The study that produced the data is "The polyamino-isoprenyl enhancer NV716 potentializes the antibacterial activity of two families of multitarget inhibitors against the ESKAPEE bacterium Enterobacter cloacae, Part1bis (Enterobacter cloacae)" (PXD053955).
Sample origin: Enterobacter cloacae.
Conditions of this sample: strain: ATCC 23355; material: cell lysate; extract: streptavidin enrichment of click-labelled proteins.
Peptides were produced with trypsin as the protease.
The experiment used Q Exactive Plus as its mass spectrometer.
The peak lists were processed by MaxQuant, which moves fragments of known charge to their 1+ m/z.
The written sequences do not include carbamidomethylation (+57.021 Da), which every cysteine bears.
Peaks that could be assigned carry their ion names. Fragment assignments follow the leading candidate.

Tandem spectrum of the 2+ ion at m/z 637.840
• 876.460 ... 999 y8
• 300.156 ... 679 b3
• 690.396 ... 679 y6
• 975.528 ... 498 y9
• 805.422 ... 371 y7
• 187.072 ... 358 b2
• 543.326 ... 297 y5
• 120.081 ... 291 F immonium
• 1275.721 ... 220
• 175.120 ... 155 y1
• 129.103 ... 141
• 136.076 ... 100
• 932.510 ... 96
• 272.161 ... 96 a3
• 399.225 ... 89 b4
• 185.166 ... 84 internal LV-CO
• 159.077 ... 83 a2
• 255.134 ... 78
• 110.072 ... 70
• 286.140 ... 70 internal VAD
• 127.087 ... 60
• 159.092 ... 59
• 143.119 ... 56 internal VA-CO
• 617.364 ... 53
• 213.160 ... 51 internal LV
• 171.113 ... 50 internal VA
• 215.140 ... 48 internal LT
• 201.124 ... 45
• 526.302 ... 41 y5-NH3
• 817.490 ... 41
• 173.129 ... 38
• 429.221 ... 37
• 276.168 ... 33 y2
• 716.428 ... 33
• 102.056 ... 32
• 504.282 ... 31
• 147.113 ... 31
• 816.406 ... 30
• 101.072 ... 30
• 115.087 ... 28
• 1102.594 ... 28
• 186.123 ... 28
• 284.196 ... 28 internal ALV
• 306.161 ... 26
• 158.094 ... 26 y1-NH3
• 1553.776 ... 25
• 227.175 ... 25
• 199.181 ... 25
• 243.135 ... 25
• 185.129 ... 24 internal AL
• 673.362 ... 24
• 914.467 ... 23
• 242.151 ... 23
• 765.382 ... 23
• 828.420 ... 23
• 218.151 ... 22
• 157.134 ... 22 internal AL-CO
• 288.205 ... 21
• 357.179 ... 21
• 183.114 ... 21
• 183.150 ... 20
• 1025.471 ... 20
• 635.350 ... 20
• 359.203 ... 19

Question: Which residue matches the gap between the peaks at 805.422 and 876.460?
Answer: Subtraction gives 71.038, which matches the residue mass of alanine (A) (71.037).

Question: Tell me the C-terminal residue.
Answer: Arginine (R)

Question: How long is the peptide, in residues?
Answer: Peptide length = 12 residues.

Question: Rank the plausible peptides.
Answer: DALVADFPGLTR (almost certain)